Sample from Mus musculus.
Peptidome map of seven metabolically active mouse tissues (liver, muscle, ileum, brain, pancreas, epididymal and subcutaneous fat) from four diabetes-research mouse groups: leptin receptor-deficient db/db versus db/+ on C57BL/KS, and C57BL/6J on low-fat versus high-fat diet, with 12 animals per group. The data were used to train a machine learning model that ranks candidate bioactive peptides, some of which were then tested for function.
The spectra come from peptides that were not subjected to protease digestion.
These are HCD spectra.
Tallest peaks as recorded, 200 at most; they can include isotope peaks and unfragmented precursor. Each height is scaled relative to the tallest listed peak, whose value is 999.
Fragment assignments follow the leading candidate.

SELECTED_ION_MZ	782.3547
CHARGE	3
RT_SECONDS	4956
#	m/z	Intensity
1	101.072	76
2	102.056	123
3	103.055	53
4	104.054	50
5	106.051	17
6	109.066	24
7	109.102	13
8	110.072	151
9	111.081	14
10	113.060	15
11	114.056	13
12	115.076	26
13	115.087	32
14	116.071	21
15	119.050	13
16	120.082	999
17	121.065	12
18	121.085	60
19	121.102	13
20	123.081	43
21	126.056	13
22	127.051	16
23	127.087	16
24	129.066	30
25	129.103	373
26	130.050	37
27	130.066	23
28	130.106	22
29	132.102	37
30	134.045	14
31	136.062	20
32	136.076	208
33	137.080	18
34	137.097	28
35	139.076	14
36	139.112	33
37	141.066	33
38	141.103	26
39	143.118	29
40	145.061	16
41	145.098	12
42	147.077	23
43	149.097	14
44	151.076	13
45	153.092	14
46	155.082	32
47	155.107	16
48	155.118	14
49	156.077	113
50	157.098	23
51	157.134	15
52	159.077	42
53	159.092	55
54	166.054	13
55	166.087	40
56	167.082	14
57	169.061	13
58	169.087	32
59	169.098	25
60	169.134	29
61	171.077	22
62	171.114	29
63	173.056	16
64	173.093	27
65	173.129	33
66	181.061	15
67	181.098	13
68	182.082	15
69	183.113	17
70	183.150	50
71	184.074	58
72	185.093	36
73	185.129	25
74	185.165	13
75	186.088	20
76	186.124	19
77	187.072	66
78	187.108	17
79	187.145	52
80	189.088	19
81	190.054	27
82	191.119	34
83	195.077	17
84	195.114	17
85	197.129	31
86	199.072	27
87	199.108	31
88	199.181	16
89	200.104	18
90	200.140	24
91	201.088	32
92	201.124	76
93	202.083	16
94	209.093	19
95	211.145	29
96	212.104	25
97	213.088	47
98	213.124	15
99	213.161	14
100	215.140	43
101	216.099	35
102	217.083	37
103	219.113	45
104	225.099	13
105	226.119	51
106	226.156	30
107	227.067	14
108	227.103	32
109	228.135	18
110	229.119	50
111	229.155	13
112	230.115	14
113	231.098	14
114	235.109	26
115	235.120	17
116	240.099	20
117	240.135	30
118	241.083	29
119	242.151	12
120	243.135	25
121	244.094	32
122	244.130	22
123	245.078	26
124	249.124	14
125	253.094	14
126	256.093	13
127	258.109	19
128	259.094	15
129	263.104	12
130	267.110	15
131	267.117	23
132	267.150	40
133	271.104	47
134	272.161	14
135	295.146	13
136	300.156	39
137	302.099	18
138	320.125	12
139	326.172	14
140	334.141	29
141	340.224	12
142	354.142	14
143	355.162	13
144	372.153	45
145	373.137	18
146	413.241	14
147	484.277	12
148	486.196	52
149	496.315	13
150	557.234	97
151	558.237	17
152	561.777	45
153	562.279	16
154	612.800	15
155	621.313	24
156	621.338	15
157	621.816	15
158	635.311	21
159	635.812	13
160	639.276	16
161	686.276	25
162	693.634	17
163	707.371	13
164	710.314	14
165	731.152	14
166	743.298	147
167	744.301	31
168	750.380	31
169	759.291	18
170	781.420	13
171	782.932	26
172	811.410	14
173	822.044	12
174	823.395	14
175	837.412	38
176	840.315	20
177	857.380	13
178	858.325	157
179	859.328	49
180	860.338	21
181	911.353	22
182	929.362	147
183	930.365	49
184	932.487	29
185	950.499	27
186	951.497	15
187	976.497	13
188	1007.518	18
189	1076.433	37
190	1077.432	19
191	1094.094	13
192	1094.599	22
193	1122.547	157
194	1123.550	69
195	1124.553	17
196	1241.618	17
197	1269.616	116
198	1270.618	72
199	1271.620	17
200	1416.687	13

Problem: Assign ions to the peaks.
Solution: 156.077 -> y1 +H, 271.104 -> y2 +D, 372.153 -> y3 +T, 486.196 -> y4 +N, 557.234 -> y5 +A, 686.276 -> y6 +E, 743.298 -> y7 +G, 858.325 -> y8 +D, 929.362 -> y9 +A, 1076.433 -> y10 +F, 187.072 -> b2 +AD, 300.156 -> b3 +I, 413.241 -> b4 +L, 484.277 -> b5 +A, 621.338 -> b6 +H, 750.380 -> b7 +E, 837.412 -> b8 +S, 950.499 -> b9 +L, 1007.518 -> b10 +G, 1122.547 -> b11 +D, 561.777 -> b11++, 1269.616 -> b12 +F, 635.311 -> b12++, 1416.687 -> b13 +F, 253.094 -> y2-H2O, 127.051 -> y2-H2O++, 354.142 -> y3-H2O, 840.315 -> y8-H2O, 911.353 -> y9-H2O, 169.061 -> b2-H2O, 932.487 -> b9-H2O, 159.077 -> a2, 272.161 -> a3, 1241.618 -> a12, 143.118 -> LG-CO internal, 145.061 -> GD-CO internal, 157.134 -> LA-CO internal, 171.114 -> LG internal, 173.056 -> GD internal, 173.093 -> EA-CO internal, 173.129 -> SL-CO internal, 183.113 -> SL-H2O internal, 185.129 -> LA internal, 186.088 -> AN internal, 189.088 -> ES-CO internal, 191.119 -> FA-CO internal, 199.072 -> ES-H2O internal, 201.088 -> EA internal, 201.124 -> SL internal, 216.099 -> NT internal, 217.083 -> ES internal, 219.113 -> FA internal, 229.119 -> DI internal, 235.109 -> DF-CO internal, 240.099 -> GEA-H2O internal, 244.094 -> ADG internal, 258.109 -> GEA internal, 263.104 -> DF internal, 267.110 -> HE internal, 267.150 -> FF-CO internal, 295.146 -> FF internal, 302.099 -> DGE internal, 320.125 -> GDF internal, 334.141 -> FAD internal, 373.137 -> ADGE internal, 102.056 -> E immonium, 110.072 -> H immonium, 120.082 -> F immonium, 121.085 -> F immonium M+1, 558.237 -> y5 M+1, 562.279 -> b11++ M+1, 635.812 -> b12++ M+1, 744.301 -> y7 M+1, 859.328 -> y8 M+1, 860.338 -> y8 M+2, 930.365 -> y9 M+1, 951.497 -> b9 M+1, 1077.432 -> y10 M+1, 1123.550 -> b11 M+1, 1124.553 -> b11 M+2, 1270.618 -> b12 M+1, 1271.620 -> b12 M+2

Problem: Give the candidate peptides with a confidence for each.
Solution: ADILAHESLGDFFADGEANTDH 99%